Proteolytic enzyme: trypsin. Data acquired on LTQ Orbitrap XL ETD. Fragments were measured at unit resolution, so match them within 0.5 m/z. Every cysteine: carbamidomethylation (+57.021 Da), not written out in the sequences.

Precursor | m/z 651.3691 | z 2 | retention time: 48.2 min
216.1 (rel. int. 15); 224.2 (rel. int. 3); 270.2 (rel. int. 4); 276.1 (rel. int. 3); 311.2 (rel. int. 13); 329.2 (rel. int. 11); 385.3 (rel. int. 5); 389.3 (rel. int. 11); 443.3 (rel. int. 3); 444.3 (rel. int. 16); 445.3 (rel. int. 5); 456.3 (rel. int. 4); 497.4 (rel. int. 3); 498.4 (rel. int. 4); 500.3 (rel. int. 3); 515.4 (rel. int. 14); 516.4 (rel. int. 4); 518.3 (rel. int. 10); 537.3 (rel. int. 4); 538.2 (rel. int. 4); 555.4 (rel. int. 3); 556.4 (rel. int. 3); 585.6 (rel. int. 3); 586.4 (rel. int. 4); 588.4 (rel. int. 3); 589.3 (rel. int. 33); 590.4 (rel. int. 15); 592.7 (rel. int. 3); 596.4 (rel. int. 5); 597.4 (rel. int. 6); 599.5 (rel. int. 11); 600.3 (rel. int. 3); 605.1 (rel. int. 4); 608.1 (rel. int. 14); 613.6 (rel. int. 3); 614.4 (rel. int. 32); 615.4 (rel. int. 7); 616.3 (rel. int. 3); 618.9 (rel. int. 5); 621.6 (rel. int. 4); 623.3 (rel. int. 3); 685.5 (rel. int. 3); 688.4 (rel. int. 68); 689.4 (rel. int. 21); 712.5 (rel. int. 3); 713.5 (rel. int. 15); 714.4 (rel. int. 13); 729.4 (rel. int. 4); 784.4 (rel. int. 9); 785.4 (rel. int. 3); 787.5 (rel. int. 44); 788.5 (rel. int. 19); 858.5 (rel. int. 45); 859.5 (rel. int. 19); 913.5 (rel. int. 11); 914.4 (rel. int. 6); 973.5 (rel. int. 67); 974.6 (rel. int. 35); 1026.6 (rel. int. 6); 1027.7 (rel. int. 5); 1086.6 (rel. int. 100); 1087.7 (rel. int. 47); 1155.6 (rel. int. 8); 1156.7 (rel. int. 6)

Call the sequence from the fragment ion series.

The neutral mass is 1300.724 Da for the 2+ precursor at m/z 651.3691.

y ladder (C-terminus first), start = water + proton (19.018):
y2 276.1: +257.1 = a gap that could be A + W, or C(+57.02) + P, or E + K/Q, or R + T
y3 389.3: +113.2 = L/I
y4 518.3: +129.0 = E
y5 589.3: +71.0 = A
y6 688.4: +99.1 = V
y7 787.5: +99.1 = V
y8 858.5: +71.0 = A
y9 973.5: +115.0 = D
y10 1086.6: +113.1 = L/I
Going from the last y ion to the whole peptide (MH+): 215.1 = a gap that could be K/Q + S, or N + T

Reading the b ions from the N-terminus, with a proton (1.007) as the start:
b2 216.1: +215.1 = a gap that could be K/Q + S, or N + T
b3 329.2: +113.1 = L/I
b4 444.3: +115.1 = D
b5 515.4: +71.1 = A
b6 614.4: +99.0 = V
b7 713.5: +99.1 = V
b8 784.4: +70.9 = A
b9 913.5: +129.1 = E
b10 1026.6: +113.1 = L/I
b11 1155.6: +129.0 = E
Between the last b ion and the whole peptide (MH+ - H2O): 128.1 = K/Q

The steps fix [215.1]LDAVVAELE(K/Q), where a mass stands for residues that they leave open. Read L as L or I.

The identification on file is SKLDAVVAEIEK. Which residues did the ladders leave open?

SK weighs 215.127, for the gap of 215.1.
The peptide's calculated mass is 1300.724 Da.

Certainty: 0.99
Fragment matches: 1086.6 (y_10), 688.4 (y_6), 973.5 (y_9), 1087.7 (y_10+i), 858.5 (y_8), 787.5 (y_7), 974.6 (y_9+i), 589.3 (y_5), 614.4 (b_6), 689.4 (y_6+i), 859.5 (y_8+i), 788.5 (y_7+i), 444.3 (b_4), 713.5 (b_7), 216.1 (b_2), 590.4 (y_5+i), 515.4 (b_5), 608.1 (y_11^2), 311.2 (b_3-18), 913.5 (b_9), 389.3 (y_3), 329.2 (b_3), 518.3 (y_4), 784.4 (b_8), 1155.6 (b_11), 615.4 (b_6+i), 1026.6 (b_10), 914.4 (b_9+i), 1156.7 (b_11+i), 597.4 (b_6-17), 445.3 (b_4+i), 596.4 (b_6-18), 1027.7 (b_10+i), 586.4 (a_6), 516.4 (b_5+i), 498.4 (b_5-17), 500.3 (y_4-18), 785.4 (b_8+i), 276.1 (y_2), 685.5 (a_7), 497.4 (b_5-18)